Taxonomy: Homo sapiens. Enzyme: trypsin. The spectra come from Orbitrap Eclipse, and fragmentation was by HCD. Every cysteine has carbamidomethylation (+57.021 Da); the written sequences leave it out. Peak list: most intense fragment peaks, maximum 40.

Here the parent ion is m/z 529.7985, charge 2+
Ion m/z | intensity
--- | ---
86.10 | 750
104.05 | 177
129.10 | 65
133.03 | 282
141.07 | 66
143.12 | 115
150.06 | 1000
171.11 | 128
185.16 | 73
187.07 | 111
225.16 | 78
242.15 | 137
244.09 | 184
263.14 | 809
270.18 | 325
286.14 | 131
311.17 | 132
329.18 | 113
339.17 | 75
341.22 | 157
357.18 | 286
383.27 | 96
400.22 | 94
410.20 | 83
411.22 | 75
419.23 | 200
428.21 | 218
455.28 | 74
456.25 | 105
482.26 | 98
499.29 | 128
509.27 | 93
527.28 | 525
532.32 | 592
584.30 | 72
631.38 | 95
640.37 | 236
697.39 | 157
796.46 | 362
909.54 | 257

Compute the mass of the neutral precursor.
It comes to 1057.582 Da, via (m/z − 1.00728) × 2.

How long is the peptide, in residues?
11 residues in total.

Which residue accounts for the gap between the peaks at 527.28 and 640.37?
Delta = 113.09; match: leucine or isoleucine (L/I) (residue mass 113.08).

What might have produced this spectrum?
ADGLAVIGVLM
Chance of being right: 99%

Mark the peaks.
86.10 [Imm-L/I], 104.05 [Imm-M], 143.12 [GL-CO internal], 150.06 [y1], 171.11 [GL internal], 187.07 [b2], 242.15 [GLA internal], 244.09 [b3], 263.14 [y2], 270.18 [VIG internal], 286.14 [DGL internal], 329.18 [a4], 339.17 [b4-H2O], 341.22 [GLAV internal], 357.18 [b4], 383.27 [IGVL internal], 400.22 [a5], 410.20 [b5-H2O], 419.23 [y4], 428.21 [b5], 499.29 [a6], 509.27 [b6-H2O], 527.28 [b6], 532.32 [y5], 631.38 [y6], 640.37 [b7], 697.39 [b8], 796.46 [b9], 909.54 [b10]

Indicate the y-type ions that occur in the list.
y1, y2, y4, y5 and y6.

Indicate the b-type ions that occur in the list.
b2, b3, b4, b5, b6, b7, b8, b9 and b10.

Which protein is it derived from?
Carbonic anhydrase 1 (CA1, P00915), residues 139 to 149.

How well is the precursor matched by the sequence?
Error in ppm: -1.6 (calculated m/z 529.7994).